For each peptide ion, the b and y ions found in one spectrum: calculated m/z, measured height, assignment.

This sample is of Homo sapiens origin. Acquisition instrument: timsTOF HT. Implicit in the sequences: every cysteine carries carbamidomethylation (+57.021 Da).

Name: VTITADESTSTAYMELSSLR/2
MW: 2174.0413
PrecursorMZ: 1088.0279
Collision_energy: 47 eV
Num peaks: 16
375.235 57 y3
462.267 100 y4
575.351 87 y5
601.319 70 b6
704.394 64 y6
730.362 55 b7
817.394 40 b8
835.434 51 y7
918.441 58 b9
998.498 30 y8
1069.535 46 y9
1170.582 46 y10
1257.614 52 y11
1340.622 39 b13
1358.662 67 y12
1574.737 49 y14

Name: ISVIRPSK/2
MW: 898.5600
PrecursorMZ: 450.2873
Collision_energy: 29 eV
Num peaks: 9
300.192 6 b3
331.198 6 y3
413.276 8 b4
487.299 9 y4
569.377 3 b5
600.383 25 y5
699.451 38 y6
753.462 5 b7
786.483 100 y7

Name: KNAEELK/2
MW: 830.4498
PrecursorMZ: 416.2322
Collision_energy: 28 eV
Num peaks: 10
243.145 26 b2
260.197 25 y2
314.182 23 b3
389.239 27 y3
443.225 15 b4
518.282 28 y4
572.267 49 b5
589.319 39 y5
685.352 31 b6
703.362 100 y6

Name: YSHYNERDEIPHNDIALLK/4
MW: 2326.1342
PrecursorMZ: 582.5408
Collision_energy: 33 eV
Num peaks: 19
251.103 45 b2
373.281 37 y3
388.162 89 b3
444.318 68 y4
557.402 89 y5
597.744 41 b9^2
654.286 39 b10^2
702.813 48 b11^2
771.342 40 b12^2
786.472 44 y7
828.363 64 b13^2
885.877 29 b14^2
888.966 89 y15^2
923.531 30 y8
942.419 100 b15^2
970.497 35 y16^2
977.938 32 b16^2
1020.584 46 y9
1307.565 22 b10